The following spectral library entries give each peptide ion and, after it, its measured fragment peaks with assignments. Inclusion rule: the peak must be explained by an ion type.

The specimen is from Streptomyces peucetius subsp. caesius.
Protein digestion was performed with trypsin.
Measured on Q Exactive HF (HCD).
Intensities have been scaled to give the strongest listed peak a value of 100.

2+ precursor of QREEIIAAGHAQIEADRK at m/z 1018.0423
268.140 5 b2-NH3
285.168 5 b2
303.214 35 y2
414.209 3 b3
418.248 2 y3
489.278 7 y4
525.249 2 b4-H2O
543.253 6 b4
639.315 2 b5-NH3
656.334 2 b5
769.424 4 b6
930.505 3 y8
935.979 4 b17-H2O(2+)
944.990 20 b17(2+)
945.484 32 y17-NH3(2+)
953.994 34 y17(2+)
1009.034 60 prec-H2O(2+)
1009.530 100 prec-NH3(2+)
1067.551 4 y9
1124.579 3 y10
1195.615 5 y11
1266.653 6 y12
1379.727 3 y13
1492.823 6 y14
1546.798 7 b14
1714.856 6 b16-H2O
1715.836 7 b16-NH3
1732.869 16 b16
1750.890 6 y16
Estimated confidence: strong, 85%
Next best: QREEIIAAGHAQLEADRK, very weak, 15%

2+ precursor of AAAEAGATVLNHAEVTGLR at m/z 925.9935
143.082 34 b2
173.092 9 internal-AT
175.119 41 y1
201.087 53 internal-AE
214.119 43 b3
272.124 37 internal-AAE
315.167 11 a4
325.151 10 b4-H2O
343.161 38 b4
345.224 14 y3
414.200 9 b5
446.274 28 y4
453.210 10 b6-H2O
471.220 21 b6
542.260 12 b7
545.339 30 y5
625.292 22 b8-H2O
643.309 10 b8
655.362 12 y12(2+)
674.382 19 y6
719.400 20 y14(2+)
724.361 15 b9-H2O
745.421 37 y7
754.917 23 y15(2+)
854.952 12 y17(2+)
882.479 53 y8
917.469 33 prec-NH3(2+)
996.522 76 y9
1092.585 9 y10-NH3
1109.609 100 y10
1208.677 51 y11
1309.722 77 y12
1380.753 20 y13
1437.779 71 y14
1508.815 36 y15
Estimated confidence: very strong, 99%

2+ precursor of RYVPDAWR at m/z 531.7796
112.087 23 R-NH3 immonium
157.109 19 y1-H2O
158.093 16 y1-NH3
159.092 46 W immonium
175.119 73 y1
258.125 8 internal-AW
284.125 7 internal-PDA
303.146 16 b2-NH3
320.169 7 b2
344.172 8 y2-NH3
391.244 7 a3
402.215 7 b3-NH3
419.239 13 b3
432.237 100 y3
523.266 44 prec-NH3(2+)
614.296 20 b5-NH3
627.297 6 y5-NH3
631.321 77 b5
644.318 23 y5
702.357 32 b6
889.414 6 y7-NH3
906.444 21 y7
Estimated confidence: very strong, 99%

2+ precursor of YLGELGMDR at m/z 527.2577
84.045 2 E-H2O immonium
86.097 43 L/I immonium
102.055 1 E immonium
112.087 2 R-NH3 immonium
136.076 100 Y immonium
143.118 10 internal-LG-CO
158.093 2 y1-NH3
171.113 3 internal-LG
175.119 18 y1
187.071 2 internal-GE
249.160 53 a2
273.120 3 y2-NH3
277.155 10 b2
290.146 2 y2
300.156 4 internal-LGE
334.176 3 b3
461.183 2 y4-NH3
478.210 13 y4
574.266 1 y5-NH3
591.293 16 y5
720.335 4 y6
760.333 1 y7-NH3
777.357 54 y7
890.444 6 y8
Estimated confidence: very strong, 99%

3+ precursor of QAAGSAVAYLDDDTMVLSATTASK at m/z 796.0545
183.113 11 internal-LS-H2O
200.103 15 b2
201.124 17 internal-LS
207.113 10 internal-AY-CO
229.117 13 internal-LD
231.060 9 internal-DD
234.145 29 y2
235.109 10 internal-AY
271.140 10 b3
305.183 24 y3
311.135 15 b4-NH3
344.147 8 internal-LDD
392.181 8 internal-YLD
406.230 35 y4
447.137 10 internal-DDDT
459.172 16 internal-LDDD
468.219 15 b6-H2O
469.204 15 b6-NH3
486.231 13 b6
507.279 37 y5
567.294 18 b7-H2O
568.276 19 b7-NH3
578.318 36 y6
585.303 23 b7
638.327 26 b8-H2O
639.318 23 b8-NH3
647.336 10 y7-H2O
656.336 30 b8
665.347 100 y7
778.431 95 y8
801.389 17 b9-H2O
819.404 17 b9
877.500 55 y9
1008.540 27 y10
1109.584 9 y11
1339.639 8 y13
1360.598 12 b14-H2O
1454.682 13 y14
Estimated confidence: very strong, 99%

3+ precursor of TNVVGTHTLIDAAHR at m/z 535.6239
171.149 42 internal-VV-CO
175.119 45 y1
186.124 9 internal-NV-CO
188.103 9 a2
198.088 10 b2-H2O
199.071 12 b2-NH3
199.145 20 internal-VV
214.119 5 internal-NV
216.098 100 b2
221.104 5 internal-TH-H2O
239.115 15 internal-TH
296.136 6 internal-GTH
298.140 5 b3-NH3
312.178 7 y2
315.166 16 b3
383.217 7 y3
397.184 7 internal-GTHT
454.253 46 y4
508.278 26 y9-H2O(2+)
517.280 11 y9(2+)
569.281 29 y5
587.312 10 y11-H2O(2+)
596.310 9 y11(2+)
636.843 8 y12-H2O(2+)
637.343 9 y12-NH3(2+)
645.848 19 y12(2+)
682.363 30 y6
686.380 5 y13-H2O(2+)
695.386 12 y13(2+)
795.448 33 y7
896.495 43 y8
1033.552 9 y9
Estimated confidence: very strong, 99%